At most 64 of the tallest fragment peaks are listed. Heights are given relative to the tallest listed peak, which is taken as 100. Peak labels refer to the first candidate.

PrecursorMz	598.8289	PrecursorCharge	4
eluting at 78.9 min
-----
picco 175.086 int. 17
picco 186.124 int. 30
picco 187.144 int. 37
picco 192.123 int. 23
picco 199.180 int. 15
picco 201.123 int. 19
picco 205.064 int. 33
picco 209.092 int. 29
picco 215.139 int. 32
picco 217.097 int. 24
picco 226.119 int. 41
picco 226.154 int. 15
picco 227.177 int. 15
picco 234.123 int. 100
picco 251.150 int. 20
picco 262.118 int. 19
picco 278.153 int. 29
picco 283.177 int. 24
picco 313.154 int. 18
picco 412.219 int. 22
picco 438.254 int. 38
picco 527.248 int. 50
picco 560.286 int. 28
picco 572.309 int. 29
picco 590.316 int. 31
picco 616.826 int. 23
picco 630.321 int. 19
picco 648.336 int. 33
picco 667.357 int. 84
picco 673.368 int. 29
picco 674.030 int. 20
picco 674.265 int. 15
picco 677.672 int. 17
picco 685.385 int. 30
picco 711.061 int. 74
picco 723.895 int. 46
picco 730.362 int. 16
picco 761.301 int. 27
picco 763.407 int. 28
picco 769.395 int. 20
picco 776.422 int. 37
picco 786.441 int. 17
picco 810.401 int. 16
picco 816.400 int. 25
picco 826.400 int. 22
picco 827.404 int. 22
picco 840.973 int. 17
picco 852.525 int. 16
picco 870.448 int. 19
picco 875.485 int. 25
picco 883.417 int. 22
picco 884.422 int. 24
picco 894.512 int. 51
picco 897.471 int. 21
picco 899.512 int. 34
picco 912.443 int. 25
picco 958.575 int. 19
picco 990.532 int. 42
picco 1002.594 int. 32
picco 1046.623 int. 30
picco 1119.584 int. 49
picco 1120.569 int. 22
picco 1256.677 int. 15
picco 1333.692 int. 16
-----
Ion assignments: 234.123 (a2), 667.357 (y11^2), 711.061 (y18^3), 1119.584 (y9), 723.895 (y12^2), 990.532 (y8), 438.254 (y7^2), 776.422 (y6), 187.144 (LT-CO internal), 648.336 (y5), 215.139 (LT internal), 278.153 (y2), 572.309 (b10-NH3^2), 673.368 (y17^3), 560.286 (y9^2), 875.485 (y7), 816.400 (b7-NH3), 616.826 (y10^2), 201.123 (SL internal), 262.118 (b2), 630.321 (y5-H2O), 1333.692 (y11), 1256.677 (b11-NH3)
Peptide: NFLNRTSLLTLEDVKQELMK (high)
PTMs: none
Calculated mass: 2391.2832 Da
Intensity explained: 46%
Backbone bonds with an ion: 11 of 19
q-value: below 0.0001
Protein: ATP-dependent RNA helicase DHX29 (Dhx29, Q6PGC1)
Organism: Mus musculus
Neutral mass: 2391.286 Da
Order taken from the database: N1-F2, N4-L8, Q16-L18, M19-K20

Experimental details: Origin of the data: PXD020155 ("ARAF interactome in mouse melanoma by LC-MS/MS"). The specimen is from Mus musculus. The sample: strain: NRAS-mutated mouse melanoma cells; material: cultured melanoma cells; medium: HAM F-12 with 10% fetal bovine serum; extract: anti-ARAF immunoprecipitation, on-bead tryptic digest. For digestion, trypsin was used. How were the spectra acquired? On Q Exactive HF-X, using HCD.